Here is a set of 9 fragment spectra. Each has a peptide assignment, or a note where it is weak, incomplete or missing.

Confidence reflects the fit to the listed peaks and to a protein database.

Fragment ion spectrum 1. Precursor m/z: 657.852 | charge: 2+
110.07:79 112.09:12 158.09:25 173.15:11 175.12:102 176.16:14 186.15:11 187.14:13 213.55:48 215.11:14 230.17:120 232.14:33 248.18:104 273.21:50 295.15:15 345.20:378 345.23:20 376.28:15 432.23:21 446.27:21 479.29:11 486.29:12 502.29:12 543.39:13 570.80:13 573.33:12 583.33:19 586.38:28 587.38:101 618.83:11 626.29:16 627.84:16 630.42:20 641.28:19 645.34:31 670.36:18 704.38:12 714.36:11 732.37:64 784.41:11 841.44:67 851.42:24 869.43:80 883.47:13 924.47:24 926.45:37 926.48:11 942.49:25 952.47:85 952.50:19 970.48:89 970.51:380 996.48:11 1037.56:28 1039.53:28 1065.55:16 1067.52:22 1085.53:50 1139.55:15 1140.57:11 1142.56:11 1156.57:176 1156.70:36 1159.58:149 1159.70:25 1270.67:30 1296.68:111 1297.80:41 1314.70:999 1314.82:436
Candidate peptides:
1. (+229.16)-N(+0.98)SVNSHTIGR - very strong
Annotation: 175.12 is y1, 232.14 is y2, 345.23 is y3, 446.27 is y4, 583.33 is y5, 670.36 is y6, 784.41 is y7, 883.47 is y8, 970.51 is y9, 345.20 is b1, 432.23 is b2, 645.34 is b4, 732.37 is b5, 869.43 is b6, 970.48 is b7, 570.80 is b9²⁺, 158.09 is y1-NH3, 215.11 is y2-NH3, 952.50 is y9-H2O, 714.36 is b5-H2O, 851.42 is b6-H2O, 952.47 is b7-H2O, 1065.55 is b8-H2O, 704.38 is a5, 841.44 is a6, 942.49 is a7, 1314.70 is parent, 110.07 is Imm-H, 112.09 is Imm-R-NH3, 230.17 is cleaved tag

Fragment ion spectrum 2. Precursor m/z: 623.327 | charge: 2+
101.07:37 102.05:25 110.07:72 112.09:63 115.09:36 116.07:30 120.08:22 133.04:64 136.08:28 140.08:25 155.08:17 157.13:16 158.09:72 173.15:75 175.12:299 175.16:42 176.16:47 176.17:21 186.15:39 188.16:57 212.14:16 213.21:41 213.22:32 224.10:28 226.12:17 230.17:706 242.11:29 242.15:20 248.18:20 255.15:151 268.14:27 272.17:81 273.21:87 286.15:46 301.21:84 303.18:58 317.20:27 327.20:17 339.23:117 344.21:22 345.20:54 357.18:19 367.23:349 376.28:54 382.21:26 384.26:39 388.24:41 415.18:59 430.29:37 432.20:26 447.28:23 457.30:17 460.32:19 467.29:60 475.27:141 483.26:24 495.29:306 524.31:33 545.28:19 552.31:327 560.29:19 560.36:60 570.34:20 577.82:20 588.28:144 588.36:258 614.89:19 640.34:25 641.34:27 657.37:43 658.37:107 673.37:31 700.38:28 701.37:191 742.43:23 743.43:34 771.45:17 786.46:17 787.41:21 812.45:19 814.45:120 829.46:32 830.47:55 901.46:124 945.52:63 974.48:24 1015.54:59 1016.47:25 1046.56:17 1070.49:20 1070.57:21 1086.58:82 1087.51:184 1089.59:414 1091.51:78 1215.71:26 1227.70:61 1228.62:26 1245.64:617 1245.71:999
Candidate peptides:
1. (+229.16)-N(+0.98)NELIC(+57.02)PR - very strong
Annotation: 175.12 is y1, 272.17 is y2, 432.20 is y3, 545.28 is y4, 658.37 is y5, 787.41 is y6, 901.46 is y7, 345.20 is b1, 588.28 is b3, 701.37 is b4, 814.45 is b5, 974.48 is b6, 158.09 is y1-NH3, 255.15 is y2-NH3, 415.18 is y3-NH3, 641.34 is y5-NH3, 317.20 is a1, 560.29 is a3, 673.37 is a4, 786.46 is a5, 1245.64 is parent, 102.05 is Imm-E, 112.09 is Imm-R-NH3, 133.04 is Imm-C(cam), 230.17 is cleaved tag

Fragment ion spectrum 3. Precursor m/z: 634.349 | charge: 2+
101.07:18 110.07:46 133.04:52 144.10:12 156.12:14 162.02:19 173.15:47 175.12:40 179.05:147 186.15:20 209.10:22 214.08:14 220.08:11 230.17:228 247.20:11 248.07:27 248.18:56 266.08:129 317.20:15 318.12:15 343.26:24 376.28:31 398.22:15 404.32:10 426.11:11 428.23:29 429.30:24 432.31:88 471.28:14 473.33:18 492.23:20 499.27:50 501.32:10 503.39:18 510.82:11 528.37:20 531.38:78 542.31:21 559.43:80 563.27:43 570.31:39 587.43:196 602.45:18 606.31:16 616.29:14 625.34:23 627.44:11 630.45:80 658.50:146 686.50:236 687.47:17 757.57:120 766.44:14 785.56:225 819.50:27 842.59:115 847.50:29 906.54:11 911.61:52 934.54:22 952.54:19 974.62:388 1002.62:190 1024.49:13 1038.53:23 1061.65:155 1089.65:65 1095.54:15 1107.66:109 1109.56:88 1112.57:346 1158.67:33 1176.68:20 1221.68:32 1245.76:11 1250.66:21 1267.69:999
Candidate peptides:
1. (+229.16)-K(+229.16)VVGC(+57.02)SC(+57.02) - very strong
Annotation: 179.05 is y1, 266.08 is y2, 426.11 is y3, 587.43 is b1, 686.50 is b2, 785.56 is b3, 842.59 is b4, 1002.62 is b5, 1089.65 is b6, 248.07 is y2-H2O, 559.43 is a1, 658.50 is a2, 757.57 is a3, 974.62 is a5, 1061.65 is a6, 625.34 is parent-H2O²⁺, 1267.69 is parent, 133.04 is Imm-C(cam), 230.17 is cleaved tag

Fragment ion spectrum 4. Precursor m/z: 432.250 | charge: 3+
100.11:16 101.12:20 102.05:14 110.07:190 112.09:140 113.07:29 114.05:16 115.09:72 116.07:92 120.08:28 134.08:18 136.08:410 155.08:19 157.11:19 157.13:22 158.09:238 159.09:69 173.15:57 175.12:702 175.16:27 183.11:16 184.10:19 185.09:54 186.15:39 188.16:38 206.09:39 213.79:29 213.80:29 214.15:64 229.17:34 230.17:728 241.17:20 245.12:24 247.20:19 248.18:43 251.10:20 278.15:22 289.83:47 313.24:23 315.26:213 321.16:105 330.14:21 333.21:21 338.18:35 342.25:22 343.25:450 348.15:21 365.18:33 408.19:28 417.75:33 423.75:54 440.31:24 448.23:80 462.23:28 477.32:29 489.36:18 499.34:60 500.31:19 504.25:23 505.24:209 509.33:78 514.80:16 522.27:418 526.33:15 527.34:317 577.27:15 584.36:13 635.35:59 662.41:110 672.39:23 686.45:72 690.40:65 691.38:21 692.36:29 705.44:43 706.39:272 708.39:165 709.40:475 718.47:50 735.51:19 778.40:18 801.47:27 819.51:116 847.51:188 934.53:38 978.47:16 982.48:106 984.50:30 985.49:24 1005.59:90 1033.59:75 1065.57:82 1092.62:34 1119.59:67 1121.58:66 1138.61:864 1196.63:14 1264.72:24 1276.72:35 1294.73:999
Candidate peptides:
1. (+229.16)-LPSYRSWR picked at isotope +1 - strong
Annotation: 175.12 is y1, 448.23 is y3, 343.25 is b1, 440.31 is b2, 527.34 is b3, 690.40 is b4, 423.75 is b5²⁺, 157.11 is y1-H2O, 158.09 is y1-NH3, 509.33 is b3-H2O, 672.39 is b4-H2O, 315.26 is a1, 499.34 is a3, 662.41 is a4, 330.14 is internal PSY-H2O, 348.15 is internal PSY, 504.25 is internal PSYR, 112.09 is Imm-R-NH3, 136.08 is Imm-Y, 159.09 is Imm-W, 230.17 is cleaved tag

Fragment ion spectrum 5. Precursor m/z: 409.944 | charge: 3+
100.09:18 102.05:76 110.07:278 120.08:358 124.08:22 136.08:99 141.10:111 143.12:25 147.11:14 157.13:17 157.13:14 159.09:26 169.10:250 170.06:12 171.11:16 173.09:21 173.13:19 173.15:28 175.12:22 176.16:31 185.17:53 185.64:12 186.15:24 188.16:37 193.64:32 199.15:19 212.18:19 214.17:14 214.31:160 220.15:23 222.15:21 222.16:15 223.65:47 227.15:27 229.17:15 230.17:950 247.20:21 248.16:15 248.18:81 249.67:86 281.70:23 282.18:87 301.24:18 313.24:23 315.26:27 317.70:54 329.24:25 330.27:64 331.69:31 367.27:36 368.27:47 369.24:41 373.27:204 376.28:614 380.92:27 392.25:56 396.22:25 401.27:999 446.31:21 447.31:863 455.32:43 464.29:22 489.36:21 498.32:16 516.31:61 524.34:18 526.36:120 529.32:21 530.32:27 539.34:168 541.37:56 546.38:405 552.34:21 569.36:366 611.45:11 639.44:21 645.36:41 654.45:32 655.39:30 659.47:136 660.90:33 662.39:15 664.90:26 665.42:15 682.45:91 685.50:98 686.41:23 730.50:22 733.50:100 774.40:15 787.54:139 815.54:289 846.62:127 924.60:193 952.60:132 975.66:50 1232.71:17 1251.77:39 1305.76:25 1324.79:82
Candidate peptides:
1. K(+229.16)PNLGLK(+229.16) - moderate
Annotation: 376.28 is y1, 489.36 is y2, 546.38 is y3, 659.47 is y4, 455.32 is b2, 569.36 is b3, 682.45 is b4, 552.34 is b3-NH3, 665.42 is b4-NH3, 330.27 is a1, 541.37 is a3, 654.45 is a4, 230.17 is cleaved tag

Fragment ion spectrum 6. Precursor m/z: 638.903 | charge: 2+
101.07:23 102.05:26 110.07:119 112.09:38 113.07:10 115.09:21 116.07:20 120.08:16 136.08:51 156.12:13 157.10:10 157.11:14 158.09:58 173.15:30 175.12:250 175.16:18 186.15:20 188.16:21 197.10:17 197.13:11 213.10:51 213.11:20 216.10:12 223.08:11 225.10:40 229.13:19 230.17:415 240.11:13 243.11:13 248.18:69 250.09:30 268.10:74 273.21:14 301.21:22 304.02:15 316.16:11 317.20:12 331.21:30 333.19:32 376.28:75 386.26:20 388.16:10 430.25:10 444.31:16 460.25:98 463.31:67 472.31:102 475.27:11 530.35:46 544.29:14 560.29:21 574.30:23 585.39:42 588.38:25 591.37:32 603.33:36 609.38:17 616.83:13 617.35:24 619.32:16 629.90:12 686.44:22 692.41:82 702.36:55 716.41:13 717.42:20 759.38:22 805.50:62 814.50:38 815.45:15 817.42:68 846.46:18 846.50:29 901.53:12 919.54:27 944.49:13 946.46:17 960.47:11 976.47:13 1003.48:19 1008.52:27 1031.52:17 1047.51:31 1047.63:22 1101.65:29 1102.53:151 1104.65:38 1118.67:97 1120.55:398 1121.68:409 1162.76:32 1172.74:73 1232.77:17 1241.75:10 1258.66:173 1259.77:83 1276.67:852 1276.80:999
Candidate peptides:
1. NK(+229.16)LTQSK(+229.16) - moderate
Annotation: 376.28 is y1, 463.31 is y2, 591.37 is y3, 692.41 is y4, 805.50 is y5, 1162.76 is y6, 472.31 is b2, 585.39 is b3, 686.44 is b4, 814.50 is b5, 901.53 is b6, 444.31 is a2, 629.90 is parent-H2O²⁺, 1276.80 is parent, 101.07 is Imm-Q, 230.17 is cleaved tag

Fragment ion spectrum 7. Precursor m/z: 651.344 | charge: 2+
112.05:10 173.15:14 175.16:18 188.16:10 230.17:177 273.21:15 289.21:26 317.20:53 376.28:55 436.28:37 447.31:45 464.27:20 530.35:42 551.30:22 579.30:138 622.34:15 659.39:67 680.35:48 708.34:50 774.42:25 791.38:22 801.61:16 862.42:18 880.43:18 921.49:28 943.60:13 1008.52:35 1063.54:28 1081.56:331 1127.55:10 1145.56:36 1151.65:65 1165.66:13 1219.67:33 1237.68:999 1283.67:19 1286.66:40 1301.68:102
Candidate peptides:
1. (+229.16)-SFDEM(+15.99)AK(+229.16) - very strong
Annotation: 376.28 is y1, 447.31 is y2, 317.20 is b1, 464.27 is b2, 579.30 is b3, 708.34 is b4, 530.35 is y3-CH4SO, 659.39 is y4-CH4SO, 774.42 is y5-CH4SO, 921.49 is y6-CH4SO, 791.38 is b5-CH4SO, 862.42 is b6-CH4SO, 289.21 is a1, 436.28 is a2, 551.30 is a3, 680.35 is a4, 1301.68 is parent, 230.17 is cleaved tag

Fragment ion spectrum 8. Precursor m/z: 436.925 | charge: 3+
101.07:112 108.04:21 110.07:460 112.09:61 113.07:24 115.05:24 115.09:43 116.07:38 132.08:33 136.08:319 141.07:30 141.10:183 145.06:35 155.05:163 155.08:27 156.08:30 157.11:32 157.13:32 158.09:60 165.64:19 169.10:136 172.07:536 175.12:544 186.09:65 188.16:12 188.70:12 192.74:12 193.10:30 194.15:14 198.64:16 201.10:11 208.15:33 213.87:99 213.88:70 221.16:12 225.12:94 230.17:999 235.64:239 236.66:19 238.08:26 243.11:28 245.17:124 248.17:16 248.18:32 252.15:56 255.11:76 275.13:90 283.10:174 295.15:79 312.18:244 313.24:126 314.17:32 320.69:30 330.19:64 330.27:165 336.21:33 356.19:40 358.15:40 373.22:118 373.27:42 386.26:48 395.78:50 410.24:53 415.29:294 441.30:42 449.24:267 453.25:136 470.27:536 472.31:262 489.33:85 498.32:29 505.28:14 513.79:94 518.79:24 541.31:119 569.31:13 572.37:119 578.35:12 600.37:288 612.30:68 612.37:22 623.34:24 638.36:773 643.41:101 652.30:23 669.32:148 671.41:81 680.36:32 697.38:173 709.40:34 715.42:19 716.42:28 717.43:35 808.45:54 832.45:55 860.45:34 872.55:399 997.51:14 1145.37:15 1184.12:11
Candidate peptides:
1. K(+229.16)GGQAPAPPTR - strong
Annotation: 175.12 is y1, 373.22 is y3, 470.27 is y4, 235.64 is y4²⁺, 541.31 is y5, 638.36 is y6, 709.40 is y7, 415.29 is b2, 208.15 is b2²⁺, 472.31 is b3, 236.66 is b3²⁺, 600.37 is b4, 671.41 is b5, 336.21 is b5²⁺, 157.11 is y1-H2O, 158.09 is y1-NH3, 356.19 is y3-NH3, 453.25 is y4-NH3, 330.27 is a1, 572.37 is a4, 643.41 is a5, 243.11 is internal GGQ, 101.07 is Imm-Q, 112.09 is Imm-R-NH3, 230.17 is cleaved tag

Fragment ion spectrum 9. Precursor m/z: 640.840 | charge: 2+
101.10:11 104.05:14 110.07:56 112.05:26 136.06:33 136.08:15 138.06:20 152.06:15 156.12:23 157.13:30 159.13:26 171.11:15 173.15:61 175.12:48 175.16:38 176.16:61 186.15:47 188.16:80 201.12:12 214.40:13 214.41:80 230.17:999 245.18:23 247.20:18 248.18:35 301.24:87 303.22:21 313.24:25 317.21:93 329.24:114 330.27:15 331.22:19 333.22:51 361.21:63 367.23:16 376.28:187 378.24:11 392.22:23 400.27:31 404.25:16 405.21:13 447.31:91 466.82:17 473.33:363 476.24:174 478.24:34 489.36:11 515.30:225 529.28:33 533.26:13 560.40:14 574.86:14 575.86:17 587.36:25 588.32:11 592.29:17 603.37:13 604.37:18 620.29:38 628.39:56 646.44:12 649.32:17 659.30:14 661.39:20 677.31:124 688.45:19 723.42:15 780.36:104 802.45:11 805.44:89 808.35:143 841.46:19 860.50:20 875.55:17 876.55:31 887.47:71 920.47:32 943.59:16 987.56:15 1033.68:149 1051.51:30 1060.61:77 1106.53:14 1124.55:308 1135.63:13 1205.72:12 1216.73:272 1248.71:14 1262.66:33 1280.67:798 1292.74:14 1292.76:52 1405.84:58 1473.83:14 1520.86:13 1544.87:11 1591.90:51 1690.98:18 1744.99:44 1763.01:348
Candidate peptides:
1. (+229.16)-MDGSGMPK(+229.16) - very strong
Annotation: 376.28 is y1, 473.33 is y2, 604.37 is y3, 661.39 is y4, 805.44 is y6, 920.47 is y7, 361.21 is b1, 476.24 is b2, 533.26 is b3, 620.29 is b4, 677.31 is b5, 808.35 is b6, 659.30 is b5-H2O, 333.22 is a1, 592.29 is a4, 649.32 is a5, 780.36 is a6, 1280.67 is parent, 104.05 is Imm-M, 230.17 is cleaved tag

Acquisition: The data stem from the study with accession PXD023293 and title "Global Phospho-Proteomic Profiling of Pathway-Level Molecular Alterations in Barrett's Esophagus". Sample species: Homo sapiens. Digestion: trypsin. The data come from Q Exactive HF-X. Processing: isotope clusters collapsed and converted to charge 1; other peaks left as measured.